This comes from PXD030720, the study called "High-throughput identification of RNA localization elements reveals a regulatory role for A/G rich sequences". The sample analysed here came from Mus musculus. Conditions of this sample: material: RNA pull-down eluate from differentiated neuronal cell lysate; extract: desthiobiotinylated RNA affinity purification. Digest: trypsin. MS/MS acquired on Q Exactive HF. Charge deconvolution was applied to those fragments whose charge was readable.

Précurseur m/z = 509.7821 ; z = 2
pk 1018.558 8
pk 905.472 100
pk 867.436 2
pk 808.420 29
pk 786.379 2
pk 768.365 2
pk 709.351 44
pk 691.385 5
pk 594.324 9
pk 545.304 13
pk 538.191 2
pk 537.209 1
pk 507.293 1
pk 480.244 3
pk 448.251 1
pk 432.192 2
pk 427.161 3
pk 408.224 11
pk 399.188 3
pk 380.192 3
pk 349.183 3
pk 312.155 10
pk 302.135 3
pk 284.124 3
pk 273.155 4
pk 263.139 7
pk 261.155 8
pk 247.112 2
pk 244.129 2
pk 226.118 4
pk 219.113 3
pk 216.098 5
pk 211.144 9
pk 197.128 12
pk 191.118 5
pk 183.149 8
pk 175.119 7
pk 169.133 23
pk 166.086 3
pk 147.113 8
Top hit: LPVDSVFNK 99%
Modifications: none
Calculated monoisotopic mass: 1017.5495 Da
Error: +0.1 ppm
Backbone bonds with an ion: 8 of 8
Precursor neutral mass: 1017.550 Da
Order not shown by the fragments: none
Assigned peaks:
mz,ion
147.113,y(1)
261.155,y(2)
408.224,y(3)
507.293,y(4)
594.324,y(5)
709.351,y(6)
808.420,y(7)
905.472,y(8)
211.144,b(2)
244.129,y(2)-NH3
183.149,a(2)
1018.558,precursor
169.133,int. PV-CO
197.128,int. PV
284.124,int. VDS-H2O
302.135,int. VDS
312.155,int. PVD
399.188,int. PVDS